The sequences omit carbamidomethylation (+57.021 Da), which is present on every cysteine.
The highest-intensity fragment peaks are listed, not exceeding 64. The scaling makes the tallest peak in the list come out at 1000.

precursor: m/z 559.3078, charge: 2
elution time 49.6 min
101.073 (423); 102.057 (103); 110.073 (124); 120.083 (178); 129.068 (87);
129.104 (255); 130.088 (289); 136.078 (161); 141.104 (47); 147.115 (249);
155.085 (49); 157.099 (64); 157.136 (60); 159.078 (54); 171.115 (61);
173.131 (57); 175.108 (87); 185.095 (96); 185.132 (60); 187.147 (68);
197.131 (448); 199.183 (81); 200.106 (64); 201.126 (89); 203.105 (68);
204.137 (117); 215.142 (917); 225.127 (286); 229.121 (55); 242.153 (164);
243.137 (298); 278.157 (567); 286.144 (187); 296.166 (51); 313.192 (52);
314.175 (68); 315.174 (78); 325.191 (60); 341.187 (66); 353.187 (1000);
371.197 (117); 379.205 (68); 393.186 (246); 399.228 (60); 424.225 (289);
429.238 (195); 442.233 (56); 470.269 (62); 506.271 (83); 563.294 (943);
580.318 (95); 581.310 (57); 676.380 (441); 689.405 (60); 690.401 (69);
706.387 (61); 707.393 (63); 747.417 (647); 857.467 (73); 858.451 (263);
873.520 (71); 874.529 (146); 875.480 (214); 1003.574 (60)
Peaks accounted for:
147.115,y1+
278.157,y2+
393.186,y3+
506.271,y4+
563.294,y5+
676.380,y6+
747.417,y7+
875.480,y8+
243.137,b2+
371.197,b3+
442.233,b4+
129.104,y1-H2O+
130.088,y1-NH3+
857.467,y8-H2O+
858.451,y8-NH3+
429.238,y8-H2O++
225.127,b2-H2O+
353.187,b3-H2O+
424.225,b4-H2O+
102.057,a1+
215.142,a2+
157.136,int. AL-CO
171.115,int. LG
185.132,int. AL
200.106,int. QA
201.126,int. LD-CO
229.121,int. LD
242.153,int. LQ
286.144,int. GLD
313.192,int. LQA
399.228,int. LGLD
101.073,immonium Q
Suggested sequence: ELQALGLDMK [99%]
Modifications: none | Elemental formula: C48H84N12O16S | Theoretical neutral mass: 1116.5849 Da | Cleavages seen: 8 of 9 | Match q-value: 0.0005 | Observed mass: 1116.601 Da

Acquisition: Conditions of this sample: material: bacterial cells; medium: meat simulation medium; time: exponential growth phase. Cleavage enzyme: trypsin. The mass spectrometer used was Q Exactive HF-X, with HCD as the fragmentation method.